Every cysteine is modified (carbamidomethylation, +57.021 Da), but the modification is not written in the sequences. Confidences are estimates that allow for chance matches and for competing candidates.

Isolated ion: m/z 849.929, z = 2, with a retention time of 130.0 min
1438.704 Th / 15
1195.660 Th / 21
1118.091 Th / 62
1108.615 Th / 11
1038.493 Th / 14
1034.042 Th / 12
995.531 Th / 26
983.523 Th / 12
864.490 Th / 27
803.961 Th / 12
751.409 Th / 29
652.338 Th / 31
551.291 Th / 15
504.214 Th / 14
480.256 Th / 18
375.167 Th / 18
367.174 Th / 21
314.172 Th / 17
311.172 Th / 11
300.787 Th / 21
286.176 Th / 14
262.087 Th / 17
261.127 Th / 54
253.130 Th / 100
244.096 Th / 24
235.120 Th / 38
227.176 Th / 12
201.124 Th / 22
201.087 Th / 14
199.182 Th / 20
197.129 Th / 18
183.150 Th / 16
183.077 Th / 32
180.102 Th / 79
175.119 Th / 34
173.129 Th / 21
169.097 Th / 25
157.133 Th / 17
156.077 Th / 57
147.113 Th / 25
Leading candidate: LM[Oxidation]NESLMLVTALNPH
Certainty: firm
Intensity explained: 57%; Bonds covered: 13 of 14; Observed mass: 1697.843 Da; Termini: one end was not made by the enzyme; Residues the ladder does not order: L1-M2
Ion assignments: 156.08 is y1, 253.13 is y2, 367.17 is y3, 480.26 is y4, 551.29 is y5, 652.34 is y6, 751.41 is y7, 864.49 is y8, 995.53 is y9, 1108.62 is y10, 1195.66 is y11, 261.13 is b2, 375.17 is b3, 504.21 is b4, 235.12 is y2-H2O, 197.13 is b2-CH4SO, 311.17 is b3-CH4SO, 983.52 is b9-CH4SO, 173.13 is int SL-CO, 201.12 is int SL, 262.09 is int M[Oxidation]N, 286.18 is int TAL

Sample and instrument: The sample comes from Rattus norvegicus. Experimental condition: strain: Sprague-Dawley; material: liver; treatment: disulfiram; dose: 100 mg/kg body weight; medium: standard diet; time: 12 weeks. Enzyme used for proteolysis: trypsin. How were the spectra acquired? On Q Exactive, using HCD.